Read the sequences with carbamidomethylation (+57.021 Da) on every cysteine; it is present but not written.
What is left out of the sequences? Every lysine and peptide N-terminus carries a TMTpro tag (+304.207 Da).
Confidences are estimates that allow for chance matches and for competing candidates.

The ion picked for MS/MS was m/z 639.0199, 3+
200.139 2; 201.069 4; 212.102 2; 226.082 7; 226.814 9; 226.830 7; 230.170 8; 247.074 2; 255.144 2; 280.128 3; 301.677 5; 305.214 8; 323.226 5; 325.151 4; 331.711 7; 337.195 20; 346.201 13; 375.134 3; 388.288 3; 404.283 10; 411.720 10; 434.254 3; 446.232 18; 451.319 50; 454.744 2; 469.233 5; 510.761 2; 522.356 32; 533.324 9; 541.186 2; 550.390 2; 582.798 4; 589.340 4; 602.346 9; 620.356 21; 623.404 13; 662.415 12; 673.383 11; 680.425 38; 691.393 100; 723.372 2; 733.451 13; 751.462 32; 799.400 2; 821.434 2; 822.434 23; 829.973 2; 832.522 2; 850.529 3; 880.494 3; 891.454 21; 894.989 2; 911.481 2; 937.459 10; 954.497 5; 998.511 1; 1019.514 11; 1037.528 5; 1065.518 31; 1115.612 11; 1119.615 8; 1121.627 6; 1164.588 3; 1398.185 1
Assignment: VESAMS[Formyl]QVAGTAK (fairly high)
PTMs: formylation on S6
Chemical formula: C69[13C]14H141N17[15N]4O27S
Calculated mass: 1914.0378 Da
Mass error: +0.1 ppm
Share of listed intensity explained: 67%
Bonds covered: 12 of 12
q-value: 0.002
Protein: Large ribosomal subunit protein uL11 (rplK, P62432)
Protein positions: 121-133
Species: Bdellovibrio bacteriovorus
Neutral mass: 1914.038 Da
Order not shown by the fragments: none
Identified fragments: 247.074 = int(MS[Formyl]), 305.214 = cleaved tag, 331.711 = y4-H2O++, 375.134 = int(MS[Formyl]Q), 404.283 = b1+, 451.319 = y1+, 522.356 = y2+, 533.324 = b2+, 602.346 = b3-H2O+, 620.356 = b3+, 623.404 = y3+, 662.415 = y4-H2O+, 673.383 = b4-H2O+, 680.425 = y4+, 691.393 = b4+, 733.451 = y5-H2O+, 751.462 = y5+, 822.434 = b5+, 832.522 = y6-H2O+, 850.529 = y6+, 937.459 = b6+, 1037.528 = a7+, 1065.518 = b7+, 1164.588 = b8+

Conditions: Digestion: trypsin. Which instrument? Orbitrap Fusion Lumos.